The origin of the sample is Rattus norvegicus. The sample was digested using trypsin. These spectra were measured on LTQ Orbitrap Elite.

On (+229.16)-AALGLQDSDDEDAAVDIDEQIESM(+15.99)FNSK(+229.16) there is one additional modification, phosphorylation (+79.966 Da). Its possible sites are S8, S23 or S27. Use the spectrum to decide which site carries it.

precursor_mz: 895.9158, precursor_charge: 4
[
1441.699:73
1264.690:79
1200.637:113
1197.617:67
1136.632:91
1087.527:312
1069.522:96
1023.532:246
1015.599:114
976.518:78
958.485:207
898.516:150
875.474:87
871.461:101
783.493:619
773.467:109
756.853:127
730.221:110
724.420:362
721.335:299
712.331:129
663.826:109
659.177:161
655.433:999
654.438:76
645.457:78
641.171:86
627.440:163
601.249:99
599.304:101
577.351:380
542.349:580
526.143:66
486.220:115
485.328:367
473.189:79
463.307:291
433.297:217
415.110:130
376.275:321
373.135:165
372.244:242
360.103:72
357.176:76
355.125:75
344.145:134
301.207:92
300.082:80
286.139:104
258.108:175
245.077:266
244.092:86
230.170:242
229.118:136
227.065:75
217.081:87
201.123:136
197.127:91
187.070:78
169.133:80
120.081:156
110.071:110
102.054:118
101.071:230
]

Site assignment: S8 ((+229.16)-AALGLQDS(+79.97)DDEDAAVDIDEQIESM(+15.99)FNSK(+229.16)). Ion(s) y6 at 958.485 and y7 at 1087.527: match for S8, no match for S23. Localization to S8 is in line with y3 at 577.351, y4 at 724.420 and y7 at 1087.527; localization to S27 is not.

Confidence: high
Marked peaks: 655.433 b5, 783.493 b6, 542.349 b4, 577.351 y3, 485.328 b3, 724.420 y4, 376.275 y1, 1087.527 y7, 463.307 y2, 245.077 internal-DE, 1023.532 y7-CH4SO, 372.244 b2, 230.170 cleaved tag, 101.071 imm Q, 958.485 y6, 258.108 internal-EQ, 373.135 internal-DEQ, 627.440 a5, 120.081 imm F, 898.516 b7, 229.118 internal-DI, 201.123 internal-DI-CO, 344.145 internal-DID, 102.054 imm E, 486.220 internal-IDEQ, 286.139 internal-AVD, 871.461 y5, 1069.522 y7-H2O, 301.207 b1, 217.081 internal-ES, 244.092 internal-QD, 473.189 internal-DIDE, 187.070 internal-DA, 357.176 internal-LQD, 355.125 internal-DEQ-H2O, 227.065 internal-DE-H2O, 360.103 internal-DDE